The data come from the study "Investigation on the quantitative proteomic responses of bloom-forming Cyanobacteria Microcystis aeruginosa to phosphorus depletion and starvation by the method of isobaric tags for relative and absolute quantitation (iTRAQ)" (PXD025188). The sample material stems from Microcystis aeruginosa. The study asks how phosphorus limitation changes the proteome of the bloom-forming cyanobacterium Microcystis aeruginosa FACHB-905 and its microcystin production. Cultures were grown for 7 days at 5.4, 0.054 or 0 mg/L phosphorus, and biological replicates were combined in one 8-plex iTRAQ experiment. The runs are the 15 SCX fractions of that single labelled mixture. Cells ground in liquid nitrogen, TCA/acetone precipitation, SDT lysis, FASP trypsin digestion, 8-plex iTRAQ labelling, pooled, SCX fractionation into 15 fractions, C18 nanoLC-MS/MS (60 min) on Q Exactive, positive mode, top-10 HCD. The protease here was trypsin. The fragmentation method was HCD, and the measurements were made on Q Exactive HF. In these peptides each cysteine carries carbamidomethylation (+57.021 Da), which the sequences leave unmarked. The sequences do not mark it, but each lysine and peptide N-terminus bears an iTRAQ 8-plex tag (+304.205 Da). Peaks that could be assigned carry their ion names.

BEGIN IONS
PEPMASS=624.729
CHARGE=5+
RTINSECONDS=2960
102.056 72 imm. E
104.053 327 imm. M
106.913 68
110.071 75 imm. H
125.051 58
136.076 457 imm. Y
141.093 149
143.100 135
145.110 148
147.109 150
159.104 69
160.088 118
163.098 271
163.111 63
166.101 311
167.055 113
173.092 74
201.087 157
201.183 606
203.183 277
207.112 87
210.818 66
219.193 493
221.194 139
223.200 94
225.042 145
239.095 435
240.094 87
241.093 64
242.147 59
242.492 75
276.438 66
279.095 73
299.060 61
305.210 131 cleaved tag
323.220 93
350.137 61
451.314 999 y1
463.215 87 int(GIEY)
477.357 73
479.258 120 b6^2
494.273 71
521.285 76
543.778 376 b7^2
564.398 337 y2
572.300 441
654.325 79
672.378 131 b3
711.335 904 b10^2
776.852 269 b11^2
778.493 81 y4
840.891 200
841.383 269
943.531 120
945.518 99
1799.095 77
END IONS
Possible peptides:
  MVHN[Deamidated]GIEYGDMQLIAEAYDVLK selected as M+1 (90%)
Formula: C125[13C]14H220N32[15N]2O42S2; Monoisotopic mass: 3117.5976 Da; Cleavages seen: 8 of 21; Source protein: 6-phosphogluconate dehydrogenase, decarboxylating (MAE_15220, B0JV10); Taxon: Microcystis aeruginosa; Neutral mass: 3118.609 Da (M+1 peak); Residues whose order the peaks leave open: M1-H3, N4-I6, Y8-D10, Q12-Y18, D19-V20